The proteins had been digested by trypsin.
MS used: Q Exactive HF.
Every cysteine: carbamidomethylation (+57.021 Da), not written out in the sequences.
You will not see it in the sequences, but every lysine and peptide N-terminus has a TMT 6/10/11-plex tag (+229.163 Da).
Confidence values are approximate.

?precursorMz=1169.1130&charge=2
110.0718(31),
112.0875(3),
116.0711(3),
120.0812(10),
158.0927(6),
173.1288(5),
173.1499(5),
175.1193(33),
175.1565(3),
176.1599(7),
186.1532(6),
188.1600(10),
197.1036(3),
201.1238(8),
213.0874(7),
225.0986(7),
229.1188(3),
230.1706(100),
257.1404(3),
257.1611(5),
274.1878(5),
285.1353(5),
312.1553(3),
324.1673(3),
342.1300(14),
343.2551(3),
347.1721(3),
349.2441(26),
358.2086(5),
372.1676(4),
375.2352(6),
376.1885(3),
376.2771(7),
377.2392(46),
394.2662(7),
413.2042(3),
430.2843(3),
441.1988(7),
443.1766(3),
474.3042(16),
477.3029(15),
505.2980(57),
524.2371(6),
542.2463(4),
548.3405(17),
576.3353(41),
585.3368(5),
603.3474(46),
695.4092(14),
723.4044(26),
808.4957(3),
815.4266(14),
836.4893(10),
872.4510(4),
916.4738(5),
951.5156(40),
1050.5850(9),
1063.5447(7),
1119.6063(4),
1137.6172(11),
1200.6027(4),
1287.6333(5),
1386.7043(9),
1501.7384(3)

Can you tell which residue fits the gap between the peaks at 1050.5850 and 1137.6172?
The spacing of 87.0322 matches serine (S), whose residue mass is 87.0320.

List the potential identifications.
  FQAFLDVSHFTPDEVTVR (confident)

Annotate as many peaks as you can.
  110.0718 imm H
  112.0875 imm R-NH3
  120.0812 imm F
  158.0927 y1-NH3
  173.1288 int(VT-CO)
  175.1193 y1
  197.1036 int(SH-CO)
  201.1238 int(VT)
  213.0874 int(PD)
  225.0986 int(SH)
  229.1188 int(LD)
  230.1706 intact tag
  257.1404 int(HF-CO)
  257.1611 y2-NH3
  274.1878 y2
  285.1353 int(HF)
  324.1673 int(VSH)
  342.1300 int(PDE)
  347.1721 int(QAF)
  349.2441 a1
  358.2086 y3-NH3
  372.1676 int(SHF)
  375.2352 y3
  376.1885 int(FLD)
  377.2392 b1
  441.1988 int(PDEV)
  443.1766 int(TPDE)
  474.3042 y4
  477.3029 a2
  505.2980 b2
  542.2463 int(PDEVT)
  548.3405 a3
  576.3353 b3
  585.3368 y5-H2O
  603.3474 y5
  695.4092 a4
  723.4044 b4
  808.4957 a5
  815.4266 y7
  836.4893 b5
  916.4738 y8
  951.5156 b6
  1050.5850 b7
  1063.5447 y9
  1119.6063 b8-H2O
  1137.6172 b8
  1200.6027 y10
  1287.6333 y11
  1386.7043 y12
  1501.7384 y13